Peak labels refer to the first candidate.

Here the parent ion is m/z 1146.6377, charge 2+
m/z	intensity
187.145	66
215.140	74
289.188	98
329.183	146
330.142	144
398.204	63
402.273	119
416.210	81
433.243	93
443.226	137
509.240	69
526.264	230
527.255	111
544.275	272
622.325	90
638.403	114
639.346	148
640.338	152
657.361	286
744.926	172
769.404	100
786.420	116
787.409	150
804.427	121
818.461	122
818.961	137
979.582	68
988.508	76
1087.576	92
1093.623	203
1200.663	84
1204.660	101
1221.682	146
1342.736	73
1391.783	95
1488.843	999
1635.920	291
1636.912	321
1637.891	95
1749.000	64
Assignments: 187.145: a2; 215.140: b2; 289.188: y3; 329.183: b3; 330.142: int(NSQ); 398.204: b4-H2O; 402.273: y4; 443.226: int(LNSQ); 526.264: b5-H2O; 544.275: b5; 638.403: y6; 639.346: b6-H2O; 640.338: b6-NH3; 657.361: b6; 744.926: y15^2; 786.420: b7-H2O; 787.409: b7-NH3; 804.427: b7; 818.461: y16^2; 818.961: y16^2 iso1; 979.582: y9; 1093.623: y11; 1204.660: y12-NH3; 1221.682: y12; 1391.783: y14; 1488.843: y15; 1635.920: y16; 1636.912: y16 iso1; 1749.000: y17
Best match: TLNSQIFPGIQGGPLMHVIAAK, 0.99
Modifications: none; Calculated monoisotopic mass: 2291.2460 Da; Cleavages seen: 12 of 21; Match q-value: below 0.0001; Organism: Nitratidesulfovibrio vulgaris; Neutral mass: 2291.261 Da; Residues the ladder does not order: T1-L2, S4-Q5, G9-I10, P14-M16, H17-V18, A20-K22

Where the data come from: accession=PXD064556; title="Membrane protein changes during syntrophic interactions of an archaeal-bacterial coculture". Organisms in this study: Nitratidesulfovibrio vulgaris str. Hildenborough and Methanococcus maripaludis S2. Stationary-phase cells pelleted, washed, sonicated in Tris; 100 µg protein reduced, alkylated and trypsin-digested by protein aggregation capture; peptides analysed by EASY nanoLC1000 with Orbitrap Exploris 480 MS/MS, label-free. Protease for the digest: trypsin. Data were collected with HCD fragmentation on Orbitrap Exploris 480.